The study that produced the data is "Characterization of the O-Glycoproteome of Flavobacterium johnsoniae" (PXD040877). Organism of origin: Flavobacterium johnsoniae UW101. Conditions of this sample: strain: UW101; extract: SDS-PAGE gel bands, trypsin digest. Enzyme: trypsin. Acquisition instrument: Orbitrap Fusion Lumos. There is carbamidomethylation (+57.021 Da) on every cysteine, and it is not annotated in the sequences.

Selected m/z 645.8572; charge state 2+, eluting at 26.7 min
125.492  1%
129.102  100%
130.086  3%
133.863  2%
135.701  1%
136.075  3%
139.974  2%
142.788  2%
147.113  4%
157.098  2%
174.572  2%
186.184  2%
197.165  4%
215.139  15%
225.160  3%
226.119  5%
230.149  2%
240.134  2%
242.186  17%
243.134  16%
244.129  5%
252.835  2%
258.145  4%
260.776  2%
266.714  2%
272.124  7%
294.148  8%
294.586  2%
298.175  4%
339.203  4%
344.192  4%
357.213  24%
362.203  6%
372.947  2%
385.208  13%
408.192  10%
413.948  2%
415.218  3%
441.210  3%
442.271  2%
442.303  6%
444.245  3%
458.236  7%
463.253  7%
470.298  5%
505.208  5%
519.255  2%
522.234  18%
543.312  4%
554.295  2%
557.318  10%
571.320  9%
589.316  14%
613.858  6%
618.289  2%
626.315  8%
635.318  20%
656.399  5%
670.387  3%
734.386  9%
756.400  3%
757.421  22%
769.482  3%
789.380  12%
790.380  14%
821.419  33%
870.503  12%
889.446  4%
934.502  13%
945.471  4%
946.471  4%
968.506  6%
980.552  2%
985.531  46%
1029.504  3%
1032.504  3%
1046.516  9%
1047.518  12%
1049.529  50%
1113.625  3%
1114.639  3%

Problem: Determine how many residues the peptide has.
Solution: Length: 11 residues.

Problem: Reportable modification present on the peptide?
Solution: Yes, it carries oxidation on M10.

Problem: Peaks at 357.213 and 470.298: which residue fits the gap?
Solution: The gap amounts to 113.085; the matching residue is leucine or isoleucine (L/I) at residue mass 113.084.

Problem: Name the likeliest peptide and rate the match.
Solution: IKDISVINNM(ox)K - very strong

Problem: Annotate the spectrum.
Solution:
mz,ion
147.113,y1
294.148,y2
408.192,y3
522.234,y4
635.318,y5
734.386,y6
821.419,y7
934.502,y8
1049.529,y9
589.316,y10²⁺
242.186,b2
357.213,b3
470.298,b4
656.399,b6
769.482,b7
442.271,b8²⁺
129.102,y1-H2O
130.086,y1-NH3
230.149,y2-CH4SO
344.192,y3-CH4SO
458.236,y4-CH4SO
505.208,y4-NH3
571.320,y5-CH4SO
618.289,y5-NH3
670.387,y6-CH4SO
757.421,y7-CH4SO
870.503,y8-CH4SO
985.531,y9-CH4SO
1032.504,y9-NH3
1113.625,y10-CH4SO
557.318,y10-CH4SO²⁺
225.160,b2-NH3
339.203,b3-H2O
442.303,a4
613.858,p-CH4SO²⁺
415.218,internal DISV
444.245,internal KDIS
Probable second peptide in the scan: LETGVYYTGTGK, charge 2, m/z 644.82; its peaks: b2 243.134, y4 362.203, y5 463.253, y6 626.315, y7 789.380, y9 945.471, y10 1046.516